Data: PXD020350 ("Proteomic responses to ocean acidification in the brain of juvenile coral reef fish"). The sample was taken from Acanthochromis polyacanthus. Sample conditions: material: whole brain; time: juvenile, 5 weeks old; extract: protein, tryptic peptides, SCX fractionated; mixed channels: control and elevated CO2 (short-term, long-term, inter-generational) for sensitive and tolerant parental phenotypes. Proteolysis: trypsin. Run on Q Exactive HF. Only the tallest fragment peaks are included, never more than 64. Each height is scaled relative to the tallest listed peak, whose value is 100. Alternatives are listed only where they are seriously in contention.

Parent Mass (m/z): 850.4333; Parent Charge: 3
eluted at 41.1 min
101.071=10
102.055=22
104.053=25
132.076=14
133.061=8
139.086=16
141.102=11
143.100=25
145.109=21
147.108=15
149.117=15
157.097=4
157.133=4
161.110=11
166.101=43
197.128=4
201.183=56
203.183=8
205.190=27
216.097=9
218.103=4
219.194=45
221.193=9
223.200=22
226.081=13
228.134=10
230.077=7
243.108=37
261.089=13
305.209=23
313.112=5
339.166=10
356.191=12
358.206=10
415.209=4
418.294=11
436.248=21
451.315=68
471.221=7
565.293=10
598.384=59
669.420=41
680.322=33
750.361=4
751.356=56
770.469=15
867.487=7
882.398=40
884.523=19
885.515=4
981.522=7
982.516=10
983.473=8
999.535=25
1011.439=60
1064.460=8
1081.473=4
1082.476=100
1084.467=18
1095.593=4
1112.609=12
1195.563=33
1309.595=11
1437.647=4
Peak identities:
- y1, 451.315
- y2, 598.384
- y3, 669.420
- y4, 770.469
- y6, 999.535
- y7, 1112.609
- b1, 436.248
- b2, 565.293
- b3, 680.322
- b4, 751.356
- b5, 882.398
- b6, 1011.439
- b7, 1082.476
- b8, 1195.563
- b9, 1309.595
- b10, 1437.647
- y5-NH3, 867.487
- y6-H2O, 981.522
- y6-NH3, 982.516
- y7-NH3, 1095.593
- b7-H2O, 1064.460
- NT internal, 216.097
- IN internal, 228.134
- DN internal, 230.077
- NQ internal, 243.108
- ME internal, 261.089
- INQ internal, 356.191
- NQLD internal, 471.221
- immonium Q, 101.071
- immonium E, 102.055
- immonium M, 104.053
- cleaved tag, 305.209
Candidate: (itraq8)-MEDAMEAINQLDNTAFK(itraq8) - 99%
Mods: an iTRAQ 8-plex tag on the N-terminus and an iTRAQ 8-plex tag on K17 | Molecular formula: C95[13C]14H177N27[15N]2O36S2 | Error: +0.7 ppm | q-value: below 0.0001 | From protein: RNA binding motif protein 4.1 (A0A3Q1F1R4) | Order not shown by the fragments: D12-N13